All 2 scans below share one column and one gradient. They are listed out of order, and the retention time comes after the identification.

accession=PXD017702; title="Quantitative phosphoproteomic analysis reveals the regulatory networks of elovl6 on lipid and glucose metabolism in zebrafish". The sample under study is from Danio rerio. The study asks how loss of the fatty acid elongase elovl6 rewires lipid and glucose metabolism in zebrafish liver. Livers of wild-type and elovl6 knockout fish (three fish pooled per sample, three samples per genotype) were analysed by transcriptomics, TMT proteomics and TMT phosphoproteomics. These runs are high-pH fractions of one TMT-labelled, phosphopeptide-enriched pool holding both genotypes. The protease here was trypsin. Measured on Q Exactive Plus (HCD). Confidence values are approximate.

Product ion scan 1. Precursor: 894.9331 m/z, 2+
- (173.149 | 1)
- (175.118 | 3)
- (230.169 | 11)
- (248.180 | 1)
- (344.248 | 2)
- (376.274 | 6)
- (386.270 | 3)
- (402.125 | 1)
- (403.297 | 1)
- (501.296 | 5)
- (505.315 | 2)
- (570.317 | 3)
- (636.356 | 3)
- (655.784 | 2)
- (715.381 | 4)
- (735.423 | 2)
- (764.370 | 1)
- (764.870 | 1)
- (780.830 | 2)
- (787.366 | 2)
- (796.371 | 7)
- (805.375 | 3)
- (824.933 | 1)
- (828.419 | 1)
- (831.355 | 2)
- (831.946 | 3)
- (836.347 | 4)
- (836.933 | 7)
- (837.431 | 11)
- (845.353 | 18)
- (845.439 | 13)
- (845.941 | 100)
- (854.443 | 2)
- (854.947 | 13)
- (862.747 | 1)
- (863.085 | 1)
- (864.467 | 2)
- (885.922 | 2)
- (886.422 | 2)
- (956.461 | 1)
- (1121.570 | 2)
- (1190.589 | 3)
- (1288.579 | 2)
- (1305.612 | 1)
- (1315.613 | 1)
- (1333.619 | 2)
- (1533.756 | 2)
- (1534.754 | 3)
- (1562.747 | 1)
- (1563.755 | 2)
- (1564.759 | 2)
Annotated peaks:
intact tag: 230.17
y1: 376.27
b1: 386.27
b2: 501.30
y2: 505.32
b3-H3PO4: 570.32
y3: 636.36
y4: 735.42
p-H3PO4(2+): 845.94
y5: 864.47
p-H2O(2+): 885.92
p-NH3(2+): 886.42
b6-H3PO4: 956.46
y7: 1121.57
y8-H3PO4: 1190.59
y9-H3PO4: 1305.61
b9-H3PO4: 1315.61
Peptide call: [TMT6plex]-RDS[Phospho]QEEVMEK[TMT6plex]
Probability: 99%
RT: 21.4 min

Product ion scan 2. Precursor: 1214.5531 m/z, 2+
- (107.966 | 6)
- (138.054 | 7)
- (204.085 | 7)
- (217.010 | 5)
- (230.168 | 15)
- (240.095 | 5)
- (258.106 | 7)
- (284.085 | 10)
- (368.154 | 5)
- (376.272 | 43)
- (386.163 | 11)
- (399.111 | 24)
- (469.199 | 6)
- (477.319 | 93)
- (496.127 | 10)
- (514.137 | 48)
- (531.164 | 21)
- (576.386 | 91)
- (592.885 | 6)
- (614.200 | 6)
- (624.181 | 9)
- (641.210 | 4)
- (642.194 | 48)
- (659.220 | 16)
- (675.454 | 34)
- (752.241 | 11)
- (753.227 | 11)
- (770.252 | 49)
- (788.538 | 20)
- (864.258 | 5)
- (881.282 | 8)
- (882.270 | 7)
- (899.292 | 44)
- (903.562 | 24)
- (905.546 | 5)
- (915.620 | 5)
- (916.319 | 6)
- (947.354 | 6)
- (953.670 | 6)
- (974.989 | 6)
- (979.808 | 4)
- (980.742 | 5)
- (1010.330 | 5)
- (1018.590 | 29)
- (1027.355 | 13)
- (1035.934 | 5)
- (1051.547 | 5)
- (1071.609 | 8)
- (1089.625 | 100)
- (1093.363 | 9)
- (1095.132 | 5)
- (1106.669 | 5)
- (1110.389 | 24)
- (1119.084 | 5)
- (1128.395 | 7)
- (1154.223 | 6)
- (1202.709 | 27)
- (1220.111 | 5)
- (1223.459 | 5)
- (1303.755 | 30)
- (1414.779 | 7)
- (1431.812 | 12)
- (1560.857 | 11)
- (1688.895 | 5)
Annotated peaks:
intact tag: 230.17
internal QE-H2O: 240.10
internal QE: 258.11
b3-H3PO4: 284.09
internal QQE-H2O: 368.15
y1: 376.27
internal QQE: 386.16
b4-H3PO4: 399.11
y2: 477.32
b5-H3PO4: 514.14
y3: 576.39
b6-H3PO4: 642.19
y4: 675.45
b7-H3PO4: 770.25
y5: 788.54
b8-H3PO4: 899.29
y6: 903.56
y7: 1018.59
b9-H3PO4: 1027.36
y8-H2O: 1071.61
y8: 1089.63
b10-H3PO4: 1128.40
y9: 1202.71
y10: 1303.76
y11-NH3: 1414.78
y11: 1431.81
y12: 1560.86
Peptide call: [Acetyl]-S[Phospho]GDDDQQEQTIADDLVVTK[TMT6plex]
Probability: 99%
RT: 48.9 min